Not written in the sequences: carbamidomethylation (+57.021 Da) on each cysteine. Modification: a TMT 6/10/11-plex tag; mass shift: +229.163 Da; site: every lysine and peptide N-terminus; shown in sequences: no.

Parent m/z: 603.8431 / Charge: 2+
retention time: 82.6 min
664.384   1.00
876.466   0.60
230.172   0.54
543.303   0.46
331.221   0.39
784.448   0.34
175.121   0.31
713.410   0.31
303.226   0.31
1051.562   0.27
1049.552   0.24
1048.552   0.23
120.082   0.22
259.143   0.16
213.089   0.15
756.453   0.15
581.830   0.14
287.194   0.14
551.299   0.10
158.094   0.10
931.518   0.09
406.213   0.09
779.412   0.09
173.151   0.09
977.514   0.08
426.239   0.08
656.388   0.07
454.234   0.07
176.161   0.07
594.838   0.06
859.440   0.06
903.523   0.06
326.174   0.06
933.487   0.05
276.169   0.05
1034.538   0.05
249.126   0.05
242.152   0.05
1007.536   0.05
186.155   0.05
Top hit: TPDLGAFTR
Estimated confidence: 99%
PTMs: only the fixed ones
Monoisotopic mass: 1205.6607 Da
Error: +9.0 ppm
Share of listed intensity explained: 80%
From protein: Bifunctional protein FolD 2 (folD2, Q24UZ7)
Position in protein: 191-199
Protein's organism: Desulfitobacterium hafniense
Annotation: 175.12 y1, 276.17 y2, 551.30 y5, 664.38 y6, 779.41 y7, 876.47 y8, 331.22 b1, 543.30 b3, 656.39 b4, 713.41 b5, 784.45 b6, 931.52 b7, 158.09 y1-NH3, 259.14 y2-NH3, 406.21 y3-NH3, 859.44 y8-NH3, 303.23 a1, 756.45 a6, 903.52 a7, 594.84 prec-H2O^2, 213.09 internal-PD, 242.15 internal-LGA, 249.13 internal-FT, 326.17 internal-PDL, 454.23 internal-PDLGA, 120.08 Imm-F, 230.17 intact tag

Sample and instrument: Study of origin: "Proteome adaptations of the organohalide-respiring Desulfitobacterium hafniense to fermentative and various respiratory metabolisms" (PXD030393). The sample material stems from Desulfitobacterium hafniense DCB-2. Recorded for this sample: strain: DCB-2; material: cells; extract: OFF-Gel peptide fraction; fraction: 04. The peptides result from digestion with trypsin. Instrument: Orbitrap Fusion Lumos; fragmentation: HCD.